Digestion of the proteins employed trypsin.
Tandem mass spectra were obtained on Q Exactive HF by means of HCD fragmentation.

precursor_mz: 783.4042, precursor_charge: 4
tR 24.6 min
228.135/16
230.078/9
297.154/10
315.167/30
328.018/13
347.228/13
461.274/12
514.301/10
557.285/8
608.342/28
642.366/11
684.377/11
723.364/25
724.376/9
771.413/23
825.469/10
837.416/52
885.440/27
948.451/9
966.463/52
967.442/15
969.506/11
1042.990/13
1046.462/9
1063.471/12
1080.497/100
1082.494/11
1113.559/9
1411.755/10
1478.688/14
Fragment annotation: 228.135 [int. NL], 230.078 [int. DN], 297.154 [b3-18], 315.167 [b3], 347.228 [y3], 461.274 [y4], 514.301 [b5], 557.285 [b10^2+], 608.342 [y5], 642.366 [b6], 684.377 [b19^3+], 723.364 [y6], 771.413 [b7], 837.416 [y7], 885.440 [b8], 948.451 [y8-18], 966.463 [y8], 969.506 [b18^2+], 1063.471 [y9-17], 1080.497 [y9], 1113.559 [b10], 1478.688 [y13]
Assignment: NSLKAQENLDNLAKIGNNLNENDFNSIK, probability 0.99
Modifications: none
Molecular formula: C132H216N40O48
Mass error: +5.9 ppm
Bonds covered: 15 of 27